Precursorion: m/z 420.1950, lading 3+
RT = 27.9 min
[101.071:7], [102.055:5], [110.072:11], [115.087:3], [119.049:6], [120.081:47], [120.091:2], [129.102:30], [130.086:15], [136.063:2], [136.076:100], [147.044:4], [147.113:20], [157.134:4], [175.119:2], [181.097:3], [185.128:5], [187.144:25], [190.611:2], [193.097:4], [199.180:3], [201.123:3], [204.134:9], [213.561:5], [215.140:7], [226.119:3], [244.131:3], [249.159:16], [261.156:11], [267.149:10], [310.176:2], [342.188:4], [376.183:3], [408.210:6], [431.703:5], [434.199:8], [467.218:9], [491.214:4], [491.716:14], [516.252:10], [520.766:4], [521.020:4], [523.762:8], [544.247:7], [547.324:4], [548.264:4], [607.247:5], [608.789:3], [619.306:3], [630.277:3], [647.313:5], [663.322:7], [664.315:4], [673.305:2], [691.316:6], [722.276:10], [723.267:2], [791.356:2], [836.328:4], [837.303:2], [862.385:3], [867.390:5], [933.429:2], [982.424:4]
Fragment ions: 129.102 = y1-H2O, 130.086 = y1-NH3, 136.076 = immonium Y, 147.113 = y1, 244.131 = y2-NH3, 249.159 = a2, 261.156 = y2, 376.183 = y3, 434.199 = y7(2+), 491.716 = y8(2+), 647.313 = y5, 867.390 = y7, 982.424 = y8
Proposed sequence: YLDGYDRDNK
Probability: 99%
Other contenders: none close
Chemical formula: C54H79N15O20; Precursor mass error: +0.5 ppm; Explained intensity: 44%; Cleavages seen: 6 of 9; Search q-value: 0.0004; Measured neutral mass: 1257.563 Da; Specificity: one end was not made by the enzyme; Residues whose order the peaks leave open: Y1-L2, G4-Y5, D6-R7

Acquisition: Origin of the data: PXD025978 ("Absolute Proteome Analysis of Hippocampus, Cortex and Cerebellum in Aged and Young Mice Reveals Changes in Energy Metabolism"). Sample source (organism): Mus musculus. Sample conditions: strain: C57BL/10J; extract: SDS lysate, MED FASP LysC and trypsin digest. Proteolytic enzyme: trypsin. Note that the data were acquired on Q Exactive HF with HCD fragmentation.